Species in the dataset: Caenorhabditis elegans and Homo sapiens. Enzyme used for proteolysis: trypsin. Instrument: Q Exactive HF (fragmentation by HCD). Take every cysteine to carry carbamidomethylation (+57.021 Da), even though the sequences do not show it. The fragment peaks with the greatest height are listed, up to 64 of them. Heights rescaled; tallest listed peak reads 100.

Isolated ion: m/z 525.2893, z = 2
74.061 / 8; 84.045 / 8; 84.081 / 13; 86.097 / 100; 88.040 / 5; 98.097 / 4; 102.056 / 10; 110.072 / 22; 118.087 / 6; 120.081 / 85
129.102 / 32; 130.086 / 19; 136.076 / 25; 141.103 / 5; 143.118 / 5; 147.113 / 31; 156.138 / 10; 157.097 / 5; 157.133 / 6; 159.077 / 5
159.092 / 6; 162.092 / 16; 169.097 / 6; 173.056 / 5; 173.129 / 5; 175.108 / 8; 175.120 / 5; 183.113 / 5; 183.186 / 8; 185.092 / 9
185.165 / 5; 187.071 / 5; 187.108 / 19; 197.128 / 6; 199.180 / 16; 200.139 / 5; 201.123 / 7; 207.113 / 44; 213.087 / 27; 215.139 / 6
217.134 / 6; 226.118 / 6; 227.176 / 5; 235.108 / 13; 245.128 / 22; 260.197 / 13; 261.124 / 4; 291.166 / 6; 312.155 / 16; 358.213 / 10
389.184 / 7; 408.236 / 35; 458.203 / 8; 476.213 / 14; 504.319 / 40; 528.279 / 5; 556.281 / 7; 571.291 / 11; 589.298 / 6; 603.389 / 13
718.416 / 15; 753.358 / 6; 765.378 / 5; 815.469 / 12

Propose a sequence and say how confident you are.
FSPDVPFIK (99%)

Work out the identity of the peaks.
imm(L/I) (86.097), imm(F) (120.081), a2 (207.113), y4 (504.319), y7++ (408.236), y1-H2O (129.102), y1 (147.113), PD internal (213.087), PF internal (245.128), y1-NH3 (130.086), PDV internal (312.155), y6 (718.416), imm(K-NH3) (84.081), b2 (235.108), y5 (603.389), y2 (260.197), y7 (815.469), PFI internal (358.213), SP internal (185.092), PDVPF internal (556.281), PF-CO internal (217.134), VP internal (197.128), imm(D) (88.040), SP-CO internal (157.097)